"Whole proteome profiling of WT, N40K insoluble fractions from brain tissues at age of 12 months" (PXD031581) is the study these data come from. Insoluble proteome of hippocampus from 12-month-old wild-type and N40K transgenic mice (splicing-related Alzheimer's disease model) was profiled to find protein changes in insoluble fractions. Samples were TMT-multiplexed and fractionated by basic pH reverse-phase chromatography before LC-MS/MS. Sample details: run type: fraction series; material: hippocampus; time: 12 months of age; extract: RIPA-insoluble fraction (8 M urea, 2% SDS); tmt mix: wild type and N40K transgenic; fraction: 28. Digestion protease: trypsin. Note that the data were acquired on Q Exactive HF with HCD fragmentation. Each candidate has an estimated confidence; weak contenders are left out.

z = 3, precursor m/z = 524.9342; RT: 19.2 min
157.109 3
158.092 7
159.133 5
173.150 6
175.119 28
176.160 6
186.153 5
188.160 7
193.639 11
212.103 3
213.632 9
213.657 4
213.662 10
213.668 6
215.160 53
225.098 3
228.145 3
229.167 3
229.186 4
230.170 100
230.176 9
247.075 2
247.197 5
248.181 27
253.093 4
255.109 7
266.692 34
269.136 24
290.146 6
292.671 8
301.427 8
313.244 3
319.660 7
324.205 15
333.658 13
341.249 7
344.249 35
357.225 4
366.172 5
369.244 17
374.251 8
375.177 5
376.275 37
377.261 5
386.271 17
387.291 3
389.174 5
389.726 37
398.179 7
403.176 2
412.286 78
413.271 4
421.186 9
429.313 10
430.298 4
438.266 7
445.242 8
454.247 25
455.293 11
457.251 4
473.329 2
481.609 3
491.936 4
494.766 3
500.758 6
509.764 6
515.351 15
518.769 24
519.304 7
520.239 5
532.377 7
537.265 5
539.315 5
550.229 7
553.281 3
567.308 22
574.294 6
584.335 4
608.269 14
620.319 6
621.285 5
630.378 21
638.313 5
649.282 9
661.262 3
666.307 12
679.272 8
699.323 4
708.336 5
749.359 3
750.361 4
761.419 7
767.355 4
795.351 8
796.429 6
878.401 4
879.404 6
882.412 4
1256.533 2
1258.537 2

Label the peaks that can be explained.
y1 +K[TMT6plex] (376.28), y2 +R (532.38), y2(2+) (266.69), y3(2+) +D (324.21), y4(2+) +M (389.73), y5(2+) +E (454.25), y6(2+) +E (518.77), b1 +[TMT6plex]-R (386.27), b1(2+) (193.64), b2 +C[Trioxidation] (537.27), b2(2+) (269.14), b3 +E (666.31), b3(2+) (333.66), b4 +E (795.35), b4(2+) (398.18), y2-17 (515.35), y3-17 (630.38), y4-17 (761.42), y5-18(2+) (445.24), y6-18(2+) (509.76), b2-17 (520.24), b3-17 (649.28), b4-18(2+) (389.17), a3 (638.31), a4 (767.36), internal MDR (403.18), intact tag (230.17)

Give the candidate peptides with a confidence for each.
#1 [TMT6plex]-RC[Trioxidation]EEMDRK[TMT6plex] [90%]

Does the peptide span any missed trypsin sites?
2 in total, after R1 and R7.

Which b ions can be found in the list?
b1, b2, b3 and b4.

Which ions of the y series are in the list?
y1, y2, y3, y4, y5 and y6.